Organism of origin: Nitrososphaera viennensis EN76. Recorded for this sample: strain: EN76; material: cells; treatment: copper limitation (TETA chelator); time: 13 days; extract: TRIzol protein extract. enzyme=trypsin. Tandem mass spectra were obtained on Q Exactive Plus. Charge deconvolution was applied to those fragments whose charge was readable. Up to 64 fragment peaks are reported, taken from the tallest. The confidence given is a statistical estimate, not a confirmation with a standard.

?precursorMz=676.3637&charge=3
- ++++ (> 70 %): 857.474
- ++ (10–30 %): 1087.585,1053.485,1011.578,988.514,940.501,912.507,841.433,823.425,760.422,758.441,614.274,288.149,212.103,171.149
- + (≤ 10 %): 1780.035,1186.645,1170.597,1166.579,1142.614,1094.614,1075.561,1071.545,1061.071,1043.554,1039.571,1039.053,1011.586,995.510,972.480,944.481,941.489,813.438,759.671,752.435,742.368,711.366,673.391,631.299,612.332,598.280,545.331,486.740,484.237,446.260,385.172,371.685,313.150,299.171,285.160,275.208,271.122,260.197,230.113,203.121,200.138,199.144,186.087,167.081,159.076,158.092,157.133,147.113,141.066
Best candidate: MRPNDKVVVMPSGAVGEIK
Confidence: 99%
Mods: none | Molecular formula: C87H151N25O26S2 | Theoretical neutral mass: 2026.0704 Da | Precursor mass error: -0.5 ppm | Bonds covered: 13 of 18 | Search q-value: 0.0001 | Protein: Elongation factor 1-alpha (ef1a, A0A060HQ54) | Protein positions: 260-278 | Observed mass: 2026.069 Da | Stretches of unproven order: M1-R2, P3-D5, G13-A14, G16-E17
Peak annotations: 147.113: y1, 171.149: internal VV-CO, 199.144: internal VV, 212.103: internal PN, 260.197: y2, 271.122: b2-NH3, 288.149: b2, 313.150: internal PSGA, 371.685: b6++, 446.260: y4, 545.331: y5, 614.274: b5, 673.391: y7, 742.368: b6, 760.422: y8, 813.438: y16-NH3++, 823.425: b7-H2O, 841.433: b7, 857.474: y9, 912.507: a8, 940.501: b8, 988.514: y10, 1011.578: a9, 1039.571: b9, 1087.585: y11, 1142.614: a10, 1170.597: b10, 1186.645: y12